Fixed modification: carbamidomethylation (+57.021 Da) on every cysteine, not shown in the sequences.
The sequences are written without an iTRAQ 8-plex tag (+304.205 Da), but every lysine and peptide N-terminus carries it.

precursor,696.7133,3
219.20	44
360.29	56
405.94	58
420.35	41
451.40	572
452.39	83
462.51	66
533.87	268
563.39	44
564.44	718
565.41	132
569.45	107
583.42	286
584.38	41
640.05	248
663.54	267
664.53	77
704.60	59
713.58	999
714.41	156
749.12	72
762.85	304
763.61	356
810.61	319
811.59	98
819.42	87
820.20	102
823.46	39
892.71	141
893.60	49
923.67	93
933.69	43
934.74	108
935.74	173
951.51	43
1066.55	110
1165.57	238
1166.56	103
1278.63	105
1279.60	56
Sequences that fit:
* DQM(+15.99)QQDVIM(+15.99)VLK	99%
Elemental formula: C75[13C]14H154N22[15N]2O28S2 | Calculated monoisotopic mass: 2087.1216 Da | Precursor error: -1.7 ppm | Matched intensity: 80% | Bond coverage: 9 of 11 | Protein: Neurobeachin (Nbea, A0A8I6AP41) | Position in protein: 2591-2602 | Neutral mass: 2087.118 Da | Residues whose order the peaks leave open: Q2-Q4
Explained peaks: y4²⁺ = 405.94, b1 = 420.35, y1 = 451.40, y1+i = 452.39, y5²⁺ = 462.51, b6²⁺ = 533.87, y2 = 564.44, y2+i = 565.41, y7²⁺ = 569.45, b7²⁺ = 583.42, b8²⁺ = 640.05, y3 = 663.54, y3+i = 664.53, b9-H2O²⁺ = 704.60, b9²⁺ = 713.58, b10²⁺ = 762.85, y4 = 810.61, y4+i = 811.59, b11²⁺ = 819.42, b4 = 823.46, y5 = 923.67, b5 = 951.51, b6 = 1066.55, b7 = 1165.57, b7+i = 1166.56, b8 = 1278.63, b8+i = 1279.60

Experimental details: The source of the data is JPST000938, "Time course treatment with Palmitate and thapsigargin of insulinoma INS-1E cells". The sample is from Rattus rattus. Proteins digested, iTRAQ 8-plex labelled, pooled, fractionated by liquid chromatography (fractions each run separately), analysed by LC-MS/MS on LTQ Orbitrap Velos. Sample conditions: material: INS-1E insulinoma cells; strain: INS-1E. Protease: trypsin. For these measurements the instrument was LTQ Orbitrap Velos and fragmentation was done by CID. Low-resolution MS/MS; allow 0.5 m/z on fragment masses.